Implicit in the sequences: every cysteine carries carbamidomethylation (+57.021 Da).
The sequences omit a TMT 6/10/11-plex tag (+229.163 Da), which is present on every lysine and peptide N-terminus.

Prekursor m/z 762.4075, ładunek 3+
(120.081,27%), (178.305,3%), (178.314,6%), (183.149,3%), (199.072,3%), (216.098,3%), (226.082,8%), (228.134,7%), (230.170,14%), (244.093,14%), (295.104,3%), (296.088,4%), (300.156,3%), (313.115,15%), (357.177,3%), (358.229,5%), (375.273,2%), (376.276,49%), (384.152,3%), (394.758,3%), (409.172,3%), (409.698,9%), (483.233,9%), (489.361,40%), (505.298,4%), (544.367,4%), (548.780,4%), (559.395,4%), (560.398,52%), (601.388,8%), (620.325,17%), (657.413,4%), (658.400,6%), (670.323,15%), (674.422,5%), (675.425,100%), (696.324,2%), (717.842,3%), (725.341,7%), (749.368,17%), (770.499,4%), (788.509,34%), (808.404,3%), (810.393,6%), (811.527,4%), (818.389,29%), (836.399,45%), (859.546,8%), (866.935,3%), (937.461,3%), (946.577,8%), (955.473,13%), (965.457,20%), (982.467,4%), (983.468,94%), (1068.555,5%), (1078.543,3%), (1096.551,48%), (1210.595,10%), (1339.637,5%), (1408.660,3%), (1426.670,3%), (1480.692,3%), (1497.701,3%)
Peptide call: QFDESFINESAIN(+0.98)AIK, 0.99
Mods: deamidation on N13
Theoretical neutral mass: 2284.1993 Da
Mass error: +0.6 ppm
Intensity explained: 84%
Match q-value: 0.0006
Order taken from the database: none
Annotated peaks: 675.425 y4; 983.468 b6; 560.398 y3; 376.276 y1; 1096.551 b7; 836.399 b5; 489.361 y2; 788.509 y5; 818.389 b5-H2O; 120.081 imm. F; 965.457 b6-H2O; 749.368 b4; 620.325 b3; 230.170 whole tag; 244.093 int. NE; 955.473 a6; 1210.595 b8; 859.546 y6; 226.082 int. NE-H2O; 946.577 y7; 228.134 int. IN; 658.400 y4-NH3; 1068.555 a7; 358.229 b1; 1339.637 b9; 505.298 b2; 657.413 y4-H2O; 1426.670 b10; 216.098 int. NE-CO; 394.758 y5++; 808.404 a5; 1408.660 b10-H2O; 357.177 int. INE; 1078.543 b7-H2O; 1497.701 b11; 300.156 int. AIN(+0.98); 1480.692 b11-NH3

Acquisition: The biological material was derived from Arabidopsis thaliana. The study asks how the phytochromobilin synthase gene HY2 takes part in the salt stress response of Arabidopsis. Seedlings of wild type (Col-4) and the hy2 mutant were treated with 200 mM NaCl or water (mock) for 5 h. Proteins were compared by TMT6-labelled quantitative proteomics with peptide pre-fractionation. Conditions of this sample: strain: Col-4; material: seedlings; genotype: wild type; medium: half-strength Murashige and Skoog, 1% sucrose, agar; fraction: 5. The digestion used trypsin. Data were collected with HCD fragmentation on Orbitrap Fusion Lumos.